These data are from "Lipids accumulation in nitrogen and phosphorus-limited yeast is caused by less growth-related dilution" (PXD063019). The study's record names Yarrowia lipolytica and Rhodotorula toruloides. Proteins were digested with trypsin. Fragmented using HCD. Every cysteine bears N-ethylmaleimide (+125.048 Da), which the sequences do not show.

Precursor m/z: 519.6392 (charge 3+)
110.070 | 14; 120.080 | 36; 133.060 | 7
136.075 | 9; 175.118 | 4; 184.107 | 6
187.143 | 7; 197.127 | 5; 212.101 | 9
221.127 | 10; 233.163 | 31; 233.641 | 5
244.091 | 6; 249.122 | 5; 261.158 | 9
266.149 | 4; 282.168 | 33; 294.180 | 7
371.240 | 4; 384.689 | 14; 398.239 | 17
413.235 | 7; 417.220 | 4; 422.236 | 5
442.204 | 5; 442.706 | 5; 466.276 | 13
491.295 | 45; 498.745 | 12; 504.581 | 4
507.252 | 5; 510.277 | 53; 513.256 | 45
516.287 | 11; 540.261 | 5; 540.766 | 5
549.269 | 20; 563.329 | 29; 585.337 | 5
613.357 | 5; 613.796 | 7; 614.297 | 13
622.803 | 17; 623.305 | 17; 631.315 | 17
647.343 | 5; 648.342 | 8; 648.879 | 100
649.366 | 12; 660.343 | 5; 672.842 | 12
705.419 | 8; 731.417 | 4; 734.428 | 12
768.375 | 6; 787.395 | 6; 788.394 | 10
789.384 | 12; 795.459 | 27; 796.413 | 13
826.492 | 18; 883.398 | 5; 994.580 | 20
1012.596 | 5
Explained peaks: imm. F = 120.080 | y1 = 175.118 | a2 = 233.163 | y4++ = 233.641 | b2 = 261.158 | int. PAP = 266.149 | y5++ = 282.168 | y4 = 466.276 | y5 = 563.329 | y12++ = 613.357 | y13++ = 648.879 | y14++ = 705.419 | y7 = 731.417 | b8 = 826.492 | b10 = 994.580 | y10 = 1012.596
Suggested sequence: FIAGRPIAPAPPPPR
Match probability: 99%
Formula: C74H117N21O16; Precursor error: -1.9 ppm; Intensity explained: 37%; Backbone bonds with an ion: 8 of 14; Neutral mass: 1555.896 Da; Order not shown by the fragments: G4-R5, P6-A8, P9-A10